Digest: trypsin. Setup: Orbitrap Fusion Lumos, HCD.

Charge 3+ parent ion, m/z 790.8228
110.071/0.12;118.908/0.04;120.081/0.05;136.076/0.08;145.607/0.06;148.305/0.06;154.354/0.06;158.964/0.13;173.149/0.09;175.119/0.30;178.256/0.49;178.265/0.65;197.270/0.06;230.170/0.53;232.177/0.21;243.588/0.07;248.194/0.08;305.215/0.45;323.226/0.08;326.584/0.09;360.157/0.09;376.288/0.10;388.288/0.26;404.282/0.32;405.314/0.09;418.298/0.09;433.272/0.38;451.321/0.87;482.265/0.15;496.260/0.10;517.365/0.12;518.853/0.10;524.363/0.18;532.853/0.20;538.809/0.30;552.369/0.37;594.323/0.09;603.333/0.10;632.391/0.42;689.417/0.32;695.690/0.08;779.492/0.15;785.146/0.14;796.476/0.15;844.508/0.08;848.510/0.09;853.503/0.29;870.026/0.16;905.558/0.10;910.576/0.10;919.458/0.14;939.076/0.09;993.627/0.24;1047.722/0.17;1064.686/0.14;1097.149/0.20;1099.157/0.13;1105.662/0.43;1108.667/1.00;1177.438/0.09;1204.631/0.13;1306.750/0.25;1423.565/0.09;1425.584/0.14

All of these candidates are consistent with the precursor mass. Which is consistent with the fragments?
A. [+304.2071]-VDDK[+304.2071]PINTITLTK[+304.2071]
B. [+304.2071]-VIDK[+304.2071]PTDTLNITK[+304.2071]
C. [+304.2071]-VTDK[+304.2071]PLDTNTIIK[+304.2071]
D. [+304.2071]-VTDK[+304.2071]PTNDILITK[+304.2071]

Which one? B, [+304.2071]-VIDK[+304.2071]PTDTLNITK[+304.2071]. Matched fragment ions of the b and y series: 4 for A, 15 for B, 5 for C and 4 for D.

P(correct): 99%
Assignments:
y1: 451.321
y2: 552.369
y4: 779.492
y6: 993.627
y7: 1108.667
y9: 1306.750
y10 2+: 870.026
b1: 404.282
b2: 517.365
b3: 632.391
b4: 1064.686
b4 2+: 532.853
b7 2+: 689.417
b9 2+: 796.476
b10 2+: 853.503
b10-H2O 2+: 844.508
a1: 376.288
p-NH3 3+: 785.146
tag ion: 305.215